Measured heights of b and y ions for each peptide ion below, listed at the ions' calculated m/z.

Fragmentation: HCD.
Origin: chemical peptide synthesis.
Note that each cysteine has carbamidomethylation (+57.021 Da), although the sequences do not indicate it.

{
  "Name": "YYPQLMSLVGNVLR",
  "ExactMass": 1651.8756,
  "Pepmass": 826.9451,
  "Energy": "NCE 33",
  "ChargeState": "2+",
  "mz_array": [175.119, 288.203, 327.134, 387.271, 501.314, 552.245, 558.336, 615.355, 657.404, 663.882, 665.329, 745.413, 770.488, 796.370, 857.520, 988.561, 1101.645, 1229.703, 1326.756],
  "intensity_array": [15, 6, 10, 5, 7, 2, 53, 2, 50, 67, 4, 3, 28, 2, 89, 100, 92, 17, 54],
  "annotation": ["y1", "y2", "b2", "y3", "y4", "b4", "y5", "y11^2+", "y6", "y12^2+", "b5", "y13^2+", "y7", "b6", "y8", "y9", "y10", "y11", "y12"]
}

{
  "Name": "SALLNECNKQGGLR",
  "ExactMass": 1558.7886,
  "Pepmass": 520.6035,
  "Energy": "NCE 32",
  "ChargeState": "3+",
  "mz_array": [159.076, 175.119, 272.160, 288.203, 329.703, 345.224, 385.245, 386.725, 402.246, 466.740, 530.305, 531.261, 588.283, 636.804, 644.825, 658.399, 693.346, 701.367, 736.886, 772.442, 932.473, 1061.516, 1175.559],
  "intensity_array": [30, 13, 24, 2, 2, 4, 2, 2, 27, 17, 20, 15, 100, 7, 88, 6, 4, 47, 3, 9, 11, 5, 5],
  "annotation": ["b2", "y1", "b3", "y2", "y6^2+", "y3", "b4", "y7^2+", "y4", "y8^2+", "y5", "y9^2+", "y10^2+", "b12^2+", "y11^2+", "y6", "b13^2+", "y12^2+", "y13^2+", "y7", "y8", "y9", "y10"]
}

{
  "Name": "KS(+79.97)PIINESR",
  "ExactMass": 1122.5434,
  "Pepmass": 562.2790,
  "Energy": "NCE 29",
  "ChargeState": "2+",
  "mz_array": [175.119, 262.151, 296.101, 391.194, 414.732, 505.237, 506.237, 618.321, 619.321, 731.405, 828.457, 862.407, 995.456],
  "intensity_array": [2, 16, 26, 1, 13, 11, 4, 18, 4, 5, 100, 2, 7],
  "annotation": ["y1", "y2", "b2", "y3", "y7^2+", "y4", "b4", "y5", "b5", "y6", "y7", "b7", "y8"]
}

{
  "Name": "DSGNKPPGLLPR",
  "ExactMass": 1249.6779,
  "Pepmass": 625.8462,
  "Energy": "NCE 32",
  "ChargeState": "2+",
  "mz_array": [175.119, 203.066, 260.088, 272.172, 326.711, 374.131, 375.237, 385.256, 439.285, 502.226, 524.817, 555.361, 568.333, 599.278, 652.414, 749.467, 877.562, 979.521],
  "intensity_array": [2, 4, 1, 5, 1, 7, 11, 2, 5, 1, 2, 3, 9, 2, 16, 100, 5, 1],
  "annotation": ["y1", "b2", "b3", "y2", "y6^2+", "b4", "y7^2+", "y3", "y8^2+", "b5", "y10^2+", "y5", "y11^2+", "b6", "y6", "y7", "y8", "b10"]
}

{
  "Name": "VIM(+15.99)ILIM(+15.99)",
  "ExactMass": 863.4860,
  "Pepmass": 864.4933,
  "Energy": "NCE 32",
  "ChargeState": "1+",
  "mz_array": [166.053, 213.160, 279.137, 360.195, 392.221, 473.279, 505.305, 586.363, 652.341, 699.447],
  "intensity_array": [12, 8, 13, 100, 6, 56, 5, 24, 2, 2],
  "annotation": ["y1", "b2", "y2", "b3", "y3", "b4", "y4", "b5", "y5", "b6"]
}

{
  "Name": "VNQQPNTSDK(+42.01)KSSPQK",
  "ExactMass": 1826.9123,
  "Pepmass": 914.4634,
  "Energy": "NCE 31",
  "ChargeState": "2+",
  "mz_array": [147.113, 214.119, 275.171, 342.177, 372.224, 459.256, 470.236, 546.288, 631.323, 674.383, 679.849, 743.878, 807.908, 844.489, 864.929, 959.516, 984.438, 1046.548, 1147.595, 1261.638, 1358.691, 1456.703, 1486.750],
  "intensity_array": [2, 10, 1, 29, 21, 7, 16, 9, 1, 6, 22, 1, 2, 13, 5, 4, 1, 11, 9, 6, 100, 4, 1],
  "annotation": ["y1", "b2", "y2", "b3", "y3", "y4", "b4", "y5", "y11^2+", "y6", "y12^2+", "y13^2+", "y14^2+", "y7", "y15^2+", "y8", "b9", "y9", "y10", "y11", "y12", "b13", "y13"]
}

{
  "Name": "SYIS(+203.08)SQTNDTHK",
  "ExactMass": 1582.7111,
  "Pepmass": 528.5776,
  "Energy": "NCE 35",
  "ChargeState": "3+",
  "mz_array": [147.113, 251.103, 284.172, 364.187, 385.219, 422.201, 465.717, 500.246, 614.289, 715.337, 843.396, 930.428],
  "intensity_array": [7, 100, 20, 12, 21, 1, 6, 10, 16, 35, 11, 34],
  "annotation": ["y1", "b2", "y2", "b3", "y3", "y7^2+", "y8^2+", "y4", "y5", "y6", "y7", "y8"]
}

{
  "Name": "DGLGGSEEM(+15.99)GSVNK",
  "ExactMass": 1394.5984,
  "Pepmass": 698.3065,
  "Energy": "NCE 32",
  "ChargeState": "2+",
  "mz_array": [147.113, 173.056, 261.156, 286.140, 343.161, 360.224, 400.183, 447.256, 504.278, 555.740, 612.282, 651.313, 780.356, 892.335, 909.398, 996.430, 1053.452, 1110.473],
  "intensity_array": [25, 12, 30, 16, 11, 12, 5, 9, 20, 5, 7, 23, 23, 5, 14, 23, 45, 100],
  "annotation": ["y1", "b2", "y2", "b3", "b4", "y3", "b5", "y4", "y5", "y11^2+", "y12^2+", "y6", "y7", "b9", "y8", "y9", "y10", "y11"]
}

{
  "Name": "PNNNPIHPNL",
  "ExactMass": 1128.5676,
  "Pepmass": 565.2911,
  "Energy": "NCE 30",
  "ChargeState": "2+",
  "mz_array": [132.102, 212.103, 246.145, 343.198, 345.700, 394.196, 440.189, 442.722, 480.257, 499.744, 516.765, 537.242, 593.341, 650.326, 690.393, 787.385, 804.436, 918.479, 998.480, 1032.522],
  "intensity_array": [12, 67, 13, 100, 1, 8, 28, 2, 26, 20, 2, 6, 4, 11, 48, 47, 12, 24, 2, 24],
  "annotation": ["y1", "b2", "y2", "y3", "y6^2+", "b7^2+", "b4", "b8^2+", "y4", "b9^2+", "y9^2+", "b5", "y5", "b6", "y6", "b7", "y7", "y8", "b9", "y9"]
}

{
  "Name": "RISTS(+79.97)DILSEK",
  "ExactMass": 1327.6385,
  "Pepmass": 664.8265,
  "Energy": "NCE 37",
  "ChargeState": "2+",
  "mz_array": [147.113, 270.192, 276.155, 363.187, 476.271, 589.356, 740.297, 853.382, 966.466],
  "intensity_array": [100, 9, 21, 87, 25, 15, 19, 29, 9],
  "annotation": ["y1", "b2", "y2", "y3", "y4", "y5", "b6", "b7", "b8"]
}

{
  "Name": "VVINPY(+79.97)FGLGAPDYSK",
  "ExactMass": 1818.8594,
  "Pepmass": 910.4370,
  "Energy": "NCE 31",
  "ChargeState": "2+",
  "mz_array": [147.113, 199.144, 234.145, 312.228, 397.208, 426.271, 512.235, 609.288, 680.325, 697.805, 737.346, 754.826, 850.430, 907.452, 1054.520, 1297.550, 1394.603, 1508.646, 1621.730],
  "intensity_array": [4, 48, 8, 10, 10, 6, 2, 54, 9, 100, 29, 13, 6, 23, 26, 8, 46, 10, 1],
  "annotation": ["y1", "b2", "y2", "b3", "y3", "b4", "y4", "y5", "y6", "y12^2+", "y7", "y13^2+", "y8", "y9", "y10", "y11", "y12", "y13", "y14"]
}